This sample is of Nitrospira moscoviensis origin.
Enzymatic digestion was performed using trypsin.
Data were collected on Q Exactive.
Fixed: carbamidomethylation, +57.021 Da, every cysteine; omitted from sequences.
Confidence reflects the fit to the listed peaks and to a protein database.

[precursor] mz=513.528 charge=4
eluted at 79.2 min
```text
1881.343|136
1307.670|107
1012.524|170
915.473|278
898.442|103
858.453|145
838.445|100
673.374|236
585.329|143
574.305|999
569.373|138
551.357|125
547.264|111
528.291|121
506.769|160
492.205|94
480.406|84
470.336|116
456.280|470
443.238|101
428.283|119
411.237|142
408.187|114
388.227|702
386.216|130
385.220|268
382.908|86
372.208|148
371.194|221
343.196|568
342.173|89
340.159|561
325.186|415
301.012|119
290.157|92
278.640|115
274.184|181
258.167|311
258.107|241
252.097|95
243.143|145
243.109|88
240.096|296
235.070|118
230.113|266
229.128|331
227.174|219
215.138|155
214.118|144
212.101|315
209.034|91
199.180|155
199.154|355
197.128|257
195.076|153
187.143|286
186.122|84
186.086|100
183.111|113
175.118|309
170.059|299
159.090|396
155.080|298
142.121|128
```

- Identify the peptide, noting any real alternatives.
  ITQLIEQVNPGGQVWNVR (almost certain)

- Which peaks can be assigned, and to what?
  PG internal = 155.08; immonium W = 159.09; y1 = 175.12; GQ internal = 186.09; VN-CO internal = 186.12; a2 = 187.14; b2-H2O = 197.13; LI-CO internal = 199.18; NP internal = 212.10; VN internal = 214.12; b2 = 215.14; LI internal = 227.17; TQ internal = 230.11; EQ-H2O internal = 240.10; GGQ internal = 243.11; EQ internal = 258.11; y2 = 274.18; b3-H2O = 325.19; PGGQ internal = 340.16; QVN internal = 342.17; b3 = 343.20; y3 = 388.23; a4 = 428.28; b4 = 456.28; y9²⁺ = 506.77; b5-H2O = 551.36; y4 = 574.31; y5 = 673.37; y7 = 858.45; y8-NH3 = 898.44; y8 = 915.47; y9 = 1012.52